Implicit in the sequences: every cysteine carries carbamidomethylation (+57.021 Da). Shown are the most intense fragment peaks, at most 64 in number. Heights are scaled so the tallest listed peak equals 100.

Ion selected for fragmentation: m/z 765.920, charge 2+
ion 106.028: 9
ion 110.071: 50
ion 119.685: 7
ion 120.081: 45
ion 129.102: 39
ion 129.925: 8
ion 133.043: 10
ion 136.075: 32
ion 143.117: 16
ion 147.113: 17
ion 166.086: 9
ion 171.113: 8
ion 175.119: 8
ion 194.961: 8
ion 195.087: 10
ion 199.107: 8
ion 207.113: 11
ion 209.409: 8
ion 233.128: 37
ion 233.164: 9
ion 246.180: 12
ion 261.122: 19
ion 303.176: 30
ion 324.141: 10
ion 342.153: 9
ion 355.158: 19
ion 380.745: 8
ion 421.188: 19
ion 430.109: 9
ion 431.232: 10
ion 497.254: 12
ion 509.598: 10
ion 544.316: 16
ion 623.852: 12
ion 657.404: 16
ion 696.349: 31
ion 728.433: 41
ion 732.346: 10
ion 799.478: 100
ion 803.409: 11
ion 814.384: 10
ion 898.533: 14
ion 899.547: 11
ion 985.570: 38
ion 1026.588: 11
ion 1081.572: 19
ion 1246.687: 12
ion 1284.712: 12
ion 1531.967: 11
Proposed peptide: GLDPYSVAAILQQR (confident)
PTMs: none | Molecular formula: C68H111N19O21 | Calculated mass: 1529.8202 Da | Share of listed intensity explained: 39% | Bonds covered: 10 of 13 | Protein match: Eukaryotic translation initiation factor 2D (EIF2D, P41214) | Residues: 514-527 | Species: Homo sapiens
Ions assigned:
ion 106.028: 9 = n/a
ion 110.071: 50 = n/a
ion 119.685: 7 = n/a
ion 120.081: 45 = n/a
ion 129.102: 39 = n/a
ion 129.925: 8 = n/a
ion 133.043: 10 = n/a
ion 136.075: 32 = immonium Y
ion 143.117: 16 = a2
ion 147.113: 17 = n/a
ion 166.086: 9 = n/a
ion 171.113: 8 = b2
ion 175.119: 8 = y1
ion 194.961: 8 = n/a
ion 195.087: 10 = n/a
ion 199.107: 8 = n/a
ion 207.113: 11 = n/a
ion 209.409: 8 = n/a
ion 233.128: 37 = n/a
ion 233.164: 9 = n/a
ion 246.180: 12 = n/a
ion 261.122: 19 = n/a
ion 303.176: 30 = y2
ion 324.141: 10 = n/a
ion 342.153: 9 = n/a
ion 355.158: 19 = n/a
ion 380.745: 8 = n/a
ion 421.188: 19 = n/a
ion 430.109: 9 = n/a
ion 431.232: 10 = y3
ion 497.254: 12 = n/a
ion 509.598: 10 = n/a
ion 544.316: 16 = y4
ion 623.852: 12 = n/a
ion 657.404: 16 = y5
ion 696.349: 31 = n/a
ion 728.433: 41 = y6
ion 732.346: 10 = b7
ion 799.478: 100 = y7
ion 803.409: 11 = b8
ion 814.384: 10 = n/a
ion 898.533: 14 = y8
ion 899.547: 11 = n/a
ion 985.570: 38 = y9
ion 1026.588: 11 = n/a
ion 1081.572: 19 = n/a
ion 1246.687: 12 = n/a
ion 1284.712: 12 = n/a
ion 1531.967: 11 = n/a

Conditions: Sample: Homo sapiens. The sample: strain: K562; treatment: none (nuclear proteome); extract: nuclear extract, FASP digest; method: label-free, SAX fractionation; fraction: SAX pH 6. MS2 fragmentation method: HCD.